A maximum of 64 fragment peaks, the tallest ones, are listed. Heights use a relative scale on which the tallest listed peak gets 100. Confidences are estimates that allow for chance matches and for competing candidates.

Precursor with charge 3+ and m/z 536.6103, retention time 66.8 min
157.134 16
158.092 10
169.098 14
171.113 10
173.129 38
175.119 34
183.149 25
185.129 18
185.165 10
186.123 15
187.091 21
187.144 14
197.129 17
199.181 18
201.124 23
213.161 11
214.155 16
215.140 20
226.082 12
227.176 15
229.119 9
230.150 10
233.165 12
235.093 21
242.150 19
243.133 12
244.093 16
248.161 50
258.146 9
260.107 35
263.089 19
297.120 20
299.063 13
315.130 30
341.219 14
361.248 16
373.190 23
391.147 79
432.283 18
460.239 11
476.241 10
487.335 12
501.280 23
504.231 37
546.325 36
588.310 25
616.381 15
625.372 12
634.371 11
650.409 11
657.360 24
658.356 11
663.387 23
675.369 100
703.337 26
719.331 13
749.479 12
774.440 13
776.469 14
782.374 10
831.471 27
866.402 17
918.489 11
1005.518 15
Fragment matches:
- y2 +TK, 248.16
- y3 +L, 361.25
- y4 +A, 432.28
- y5 +N, 546.33
- y6 +E, 675.37
- y7 +V, 774.44
- y9 +SG, 918.49
- y10 +S, 1005.52
- b2 +MM, 263.09
- b3 +Q, 391.15
- b4 +L, 504.23
- y2-H2O, 230.15
- y6-H2O, 657.36
- a2, 235.09
- int. ENA-H2O, 297.12
- int. ENA, 315.13
- int. QLV, 341.22
- int. MQL, 373.19
Peptide: MMQLVSSGVENALTK, confident, 99%
Monoisotopic mass: 1606.8059 Da
Bonds covered: 11 of 14

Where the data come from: Sample: Homo sapiens. Experimental condition: extract: multiplexed inhibitor bead enrichment, on-bead trypsin digestion; method: Q Exactive LC-MS/MS. Protein cleavage by trypsin. Fragmentation = HCD.